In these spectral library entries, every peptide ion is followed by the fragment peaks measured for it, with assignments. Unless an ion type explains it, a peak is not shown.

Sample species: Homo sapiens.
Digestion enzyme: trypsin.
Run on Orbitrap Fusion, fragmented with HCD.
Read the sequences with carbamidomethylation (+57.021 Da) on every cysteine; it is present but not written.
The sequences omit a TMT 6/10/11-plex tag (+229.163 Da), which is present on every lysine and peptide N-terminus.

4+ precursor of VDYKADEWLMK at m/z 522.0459
-----
136.076: 4.5 = imm. Y
159.092: 47.4 = imm. W
230.170: 9.5 = cleaved tag
376.275: 49.6 = y1
444.266: 6.0 = b2
482.797: 11.9 = b4^2
507.316: 82.4 = y2
509.314: 4.7 = b5-H2O^2
518.315: 8.4 = b5^2
575.829: 46.4 = b6^2
620.400: 19.9 = y3
640.351: 100.0 = b7^2
733.394: 39.0 = b8^2
789.932: 7.2 = b9^2
-----
Confidence: 0.99

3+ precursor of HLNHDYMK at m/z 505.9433
-----
110.071: 68.2 = imm. H
136.076: 6.8 = imm. Y
230.170: 36.4 = cleaved tag
253.093: 17.8 = int. HD
297.682: 8.6 = b3^2
339.234: 7.2 = a1
357.698: 14.1 = b4-NH3^2
366.211: 19.6 = b4^2
367.229: 37.7 = b1
376.276: 73.6 = y1
415.212: 31.9 = b5-NH3^2
423.725: 87.6 = b5^2
461.736: 13.3 = y5^2
480.313: 31.4 = b2
496.743: 5.6 = b6-NH3^2
499.939: 5.6 = prec-H2O^3
500.268: 18.5 = prec-NH3^3
566.361: 10.2 = a3
594.357: 80.4 = b3
670.380: 100.0 = y3
785.408: 69.5 = y4
922.466: 6.2 = y5
-----
Confidence: 0.99